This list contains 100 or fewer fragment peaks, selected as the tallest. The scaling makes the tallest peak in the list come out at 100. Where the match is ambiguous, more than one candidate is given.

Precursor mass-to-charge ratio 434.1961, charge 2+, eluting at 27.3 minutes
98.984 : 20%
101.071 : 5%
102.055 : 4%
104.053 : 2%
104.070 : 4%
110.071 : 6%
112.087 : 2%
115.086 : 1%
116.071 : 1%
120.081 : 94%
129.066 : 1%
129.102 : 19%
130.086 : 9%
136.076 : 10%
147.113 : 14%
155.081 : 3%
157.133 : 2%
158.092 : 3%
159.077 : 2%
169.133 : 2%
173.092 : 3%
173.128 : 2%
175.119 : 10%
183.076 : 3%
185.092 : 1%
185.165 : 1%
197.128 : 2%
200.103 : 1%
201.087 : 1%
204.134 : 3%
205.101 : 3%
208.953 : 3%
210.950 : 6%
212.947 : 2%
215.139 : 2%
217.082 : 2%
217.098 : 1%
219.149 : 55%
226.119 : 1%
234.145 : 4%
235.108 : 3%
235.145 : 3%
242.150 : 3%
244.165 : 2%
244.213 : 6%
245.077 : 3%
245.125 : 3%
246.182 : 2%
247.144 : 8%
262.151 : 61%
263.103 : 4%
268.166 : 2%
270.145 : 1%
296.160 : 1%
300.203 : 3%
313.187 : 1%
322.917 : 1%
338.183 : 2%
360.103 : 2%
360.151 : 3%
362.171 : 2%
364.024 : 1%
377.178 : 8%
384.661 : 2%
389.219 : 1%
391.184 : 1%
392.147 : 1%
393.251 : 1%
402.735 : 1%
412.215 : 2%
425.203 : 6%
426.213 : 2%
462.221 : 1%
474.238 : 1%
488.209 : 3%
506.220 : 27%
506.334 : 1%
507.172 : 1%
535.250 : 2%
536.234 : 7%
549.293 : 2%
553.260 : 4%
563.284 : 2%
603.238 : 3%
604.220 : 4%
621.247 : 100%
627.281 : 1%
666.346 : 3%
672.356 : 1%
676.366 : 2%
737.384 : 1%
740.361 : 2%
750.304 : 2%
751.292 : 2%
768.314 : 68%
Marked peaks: y(1) at 175.119, y(2) at 262.151, y(3) at 377.178, y(4) at 506.220, y(5) at 621.247, y(6) at 768.314, y(6)^2 at 384.661, b(2) at 247.144, b(3) at 362.171, y(1)-NH3 at 158.092, y(2)-NH3 at 245.125, y(3)-NH3 at 360.151, y(4)-H2O at 488.209, y(5)-H2O at 603.238, y(5)-NH3 at 604.220, y(6)-H2O at 750.304, y(6)-NH3 at 751.292, a(2) at 219.149, int DE-CO at 217.082, int FD-CO at 235.108, int DE at 245.077, int FD at 263.103, int DED at 360.103, int FDE at 392.147, int FDED at 507.172, immonium E at 102.055, immonium R-NH3 at 112.087, immonium F at 120.081
Match: VFDEDSR [0.99]
Calculated monoisotopic mass: 866.3770 Da
Mass error: +0.7 ppm
Matched intensity: 69%
Bond coverage: 6 of 6
From protein: phosphatidylinositol 3-kinase (EHI_095130, C4M4S6)
Location: 127-133
Observed mass: 866.378 Da
Order not shown by the fragments: none

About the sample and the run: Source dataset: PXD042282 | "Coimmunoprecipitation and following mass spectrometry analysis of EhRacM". This one is from Entamoeba histolytica HM-1:IMSS. Experimental condition: strain: HM-1:IMSS; material: trophozoites; genotype: HA-EhRacM overexpression; treatment: DSP crosslinking; medium: BIS medium; extract: anti-HA co-immunoprecipitation eluate. The protease used was trypsin. Measurements were performed with Orbitrap Fusion Lumos as the instrument.